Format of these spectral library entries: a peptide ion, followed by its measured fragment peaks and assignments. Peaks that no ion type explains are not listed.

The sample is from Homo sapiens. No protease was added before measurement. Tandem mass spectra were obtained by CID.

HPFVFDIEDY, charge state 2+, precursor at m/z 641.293
1100.504 : 100% b9
1082.491 : 3% b9-18
985.477 : 99% b8
967.471 : 2% b8-18
856.435 : 79% b7
801.330 : 8% y6
743.351 : 12% b6
654.264 : 4% y5
610.315 : 3% b5-18
550.756 : 32% b9^2
539.234 : 9% y4
493.242 : 8% b8^2
481.255 : 9% b4
473.187 : 3% internal-DIED
428.720 : 2% b7^2
426.150 : 22% y3
408.140 : 15% y3-18
358.161 : 2% internal-DIE
297.108 : 41% y2
279.097 : 4% y2-18
245.077 : 4% internal-ED
235.119 : 3% b2
227.066 : 3% internal-ED-18
182.081 : 3% y1
Confidence: 0.99

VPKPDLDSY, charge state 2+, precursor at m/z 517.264
934.456 : 30% y8
916.455 : 21% y8-18
852.455 : 93% b8
837.397 : 18% y7
765.415 : 49% b7
709.305 : 23% y6
508.266 : 14% precursor-18^2
467.729 : 100% y8^2
458.724 : 45% y8-18^2
426.730 : 27% b8^2
417.723 : 15% b8-18^2
269.113 : 27% y2
182.081 : 42% y1
Confidence: 0.99

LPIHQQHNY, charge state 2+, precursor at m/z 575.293
939.444 : 16% y7
854.461 : 38% b7
826.361 : 58% y6
717.401 : 15% b6
589.346 : 12% b5
518.751 : 51% y8^2
510.237 : 34% y8-17^2
484.754 : 100% b8^2
476.242 : 13% b8-17^2
470.224 : 10% y7^2
461.285 : 16% b4
433.184 : 11% y3
279.097 : 14% y2-17
Confidence: 0.99